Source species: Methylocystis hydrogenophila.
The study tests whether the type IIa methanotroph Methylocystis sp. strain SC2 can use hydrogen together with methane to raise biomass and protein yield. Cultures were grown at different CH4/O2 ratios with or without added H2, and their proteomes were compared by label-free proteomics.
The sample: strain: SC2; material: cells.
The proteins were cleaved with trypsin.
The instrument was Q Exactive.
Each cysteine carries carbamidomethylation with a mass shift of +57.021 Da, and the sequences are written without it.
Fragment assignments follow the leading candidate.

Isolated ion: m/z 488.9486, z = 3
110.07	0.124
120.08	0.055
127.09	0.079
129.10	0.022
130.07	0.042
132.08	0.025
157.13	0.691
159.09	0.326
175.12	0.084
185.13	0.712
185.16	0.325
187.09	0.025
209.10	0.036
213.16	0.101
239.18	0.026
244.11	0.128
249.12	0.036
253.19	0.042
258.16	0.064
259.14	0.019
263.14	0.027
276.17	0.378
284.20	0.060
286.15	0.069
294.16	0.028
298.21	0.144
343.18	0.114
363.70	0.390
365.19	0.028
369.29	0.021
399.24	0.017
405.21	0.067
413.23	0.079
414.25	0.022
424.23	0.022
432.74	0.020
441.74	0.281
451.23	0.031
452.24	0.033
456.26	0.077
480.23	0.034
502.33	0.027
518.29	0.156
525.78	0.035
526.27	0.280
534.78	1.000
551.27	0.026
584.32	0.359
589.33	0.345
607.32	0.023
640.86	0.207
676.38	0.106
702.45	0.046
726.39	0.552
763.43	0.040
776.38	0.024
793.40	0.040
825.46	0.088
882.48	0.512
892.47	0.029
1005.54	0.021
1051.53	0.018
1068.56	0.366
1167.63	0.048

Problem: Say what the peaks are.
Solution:
- y1, 175.12
- y2, 276.17
- y3, 405.21
- y4, 518.29
- y5, 589.33
- y6, 726.39
- y6^2+, 363.70
- y7, 825.46
- y7^2+, 413.23
- y8, 882.48
- y8^2+, 441.74
- y9, 1068.56
- y9^2+, 534.78
- y10, 1167.63
- y10^2+, 584.32
- y11^2+, 640.86
- y12^2+, 676.38
- b2, 185.13
- b3, 298.21
- y2-NH3, 259.14
- y8-H2O^2+, 432.74
- y9-NH3, 1051.53
- y9-H2O^2+, 525.78
- y9-NH3^2+, 526.27
- a2, 157.13
- int LV-CO, 185.16
- int HA, 209.10
- int LV, 213.16
- int WG, 244.11
- int VW-CO, 258.16
- int ALV, 284.20
- int VW, 286.15
- int GVH, 294.16
- int VWG, 343.18
- int GVHA, 365.19
- int LVW, 399.24
- int HALE, 451.23
- int LVWG, 456.26
- int WGVH, 480.23
- immonium H, 110.07
- immonium W, 159.09

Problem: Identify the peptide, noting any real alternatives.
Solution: LALVWGVHALETR
Confidence: 99%

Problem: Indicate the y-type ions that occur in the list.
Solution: y1, y2, y3, y4, y5, y6, y7, y8, y9, y10, y11 and y12.

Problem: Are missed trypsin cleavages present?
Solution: None.